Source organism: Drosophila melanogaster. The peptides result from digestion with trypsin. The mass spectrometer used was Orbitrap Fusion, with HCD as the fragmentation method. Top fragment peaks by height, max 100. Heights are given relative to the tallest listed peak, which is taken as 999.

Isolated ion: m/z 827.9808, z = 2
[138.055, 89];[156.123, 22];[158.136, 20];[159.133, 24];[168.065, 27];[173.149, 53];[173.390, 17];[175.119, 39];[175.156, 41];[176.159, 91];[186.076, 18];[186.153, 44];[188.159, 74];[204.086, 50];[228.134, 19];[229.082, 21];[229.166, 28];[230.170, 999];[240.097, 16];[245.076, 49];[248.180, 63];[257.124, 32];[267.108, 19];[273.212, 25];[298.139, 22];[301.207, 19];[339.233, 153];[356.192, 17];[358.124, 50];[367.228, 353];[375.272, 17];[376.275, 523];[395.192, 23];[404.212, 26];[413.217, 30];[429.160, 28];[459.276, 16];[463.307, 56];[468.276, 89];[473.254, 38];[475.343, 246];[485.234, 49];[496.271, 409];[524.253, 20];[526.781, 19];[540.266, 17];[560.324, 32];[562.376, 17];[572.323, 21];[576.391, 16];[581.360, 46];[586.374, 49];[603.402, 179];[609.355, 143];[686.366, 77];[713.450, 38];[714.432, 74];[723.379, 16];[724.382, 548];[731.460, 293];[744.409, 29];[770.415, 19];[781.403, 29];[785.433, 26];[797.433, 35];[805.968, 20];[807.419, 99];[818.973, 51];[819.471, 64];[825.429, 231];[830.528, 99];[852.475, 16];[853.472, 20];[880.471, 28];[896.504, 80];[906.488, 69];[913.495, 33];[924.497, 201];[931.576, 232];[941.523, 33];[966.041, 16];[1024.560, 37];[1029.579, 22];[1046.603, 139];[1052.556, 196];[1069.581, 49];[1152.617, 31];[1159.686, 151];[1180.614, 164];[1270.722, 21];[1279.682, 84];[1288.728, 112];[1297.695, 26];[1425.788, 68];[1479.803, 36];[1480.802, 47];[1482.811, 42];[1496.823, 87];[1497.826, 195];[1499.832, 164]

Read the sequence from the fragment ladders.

Precursor m/z = 827.9808, charge = 2+, neutral mass = 1653.947 Da.

We read the y series from the C-terminus, starting from water plus a proton (19.018):
y1 376.275: +357.257 = K(+229.16)
y2 475.343: +99.068 = V
y3 603.402: +128.059 = Q
y4 731.460: +128.058 = Q
y5 830.528: +99.068 = V
y6 931.576: +101.048 = T
y7 1046.603: +115.027 = D
y8 1159.686: +113.083 = L/I
y9 1288.728: +129.042 = E
Whole peptide (MH+) minus the last y ion: 366.23 = H with the terminal +229.16

The b ladder begins at 1.007 (a proton) and is read from the N-terminus:
b1 367.228: +366.221 = H with the terminal +229.16
b2 496.271: +129.043 = E
b3 609.355: +113.084 = L/I
b4 724.382: +115.027 = D
b5 825.429: +101.047 = T
b6 924.497: +99.068 = V
b7 1052.556: +128.059 = Q
b8 1180.614: +128.058 = Q
b9 1279.682: +99.068 = V
Going from the last b ion to the whole peptide (MH+ minus water): 357.26 = K(+229.16)

The spectrum is assigned to [TMT6plex]-HELDTVQQVK[TMT6plex], calculated mass 1653.946 Da. The mass differences alone cannot distinguish L from I.

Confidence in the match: 0.99
Fragment ions:
int(VQ): 228.134
tag ion: 230.170
int(QQ): 257.124
a1: 339.233
int(VQQ): 356.192
b1: 367.228
y1: 376.275
b5-18^2+: 404.212
b5^2+: 413.217
a2: 468.276
y2: 475.343
b2: 496.271
b7^2+: 526.781
a3: 581.360
y3-17: 586.374
y3: 603.402
b3: 609.355
y4-18: 713.450
y4-17: 714.432
b4: 724.382
y4: 731.460
a5: 797.433
b5-18: 807.419
parent-18^2+: 818.973
parent-17^2+: 819.471
b5: 825.429
y5: 830.528
a6: 896.504
b6-18: 906.488
b6: 924.497
y6: 931.576
a7: 1024.560
y7-17: 1029.579
y7: 1046.603
b7: 1052.556
a8: 1152.617
y8: 1159.686
b8: 1180.614
y9-18: 1270.722
b9: 1279.682
y9: 1288.728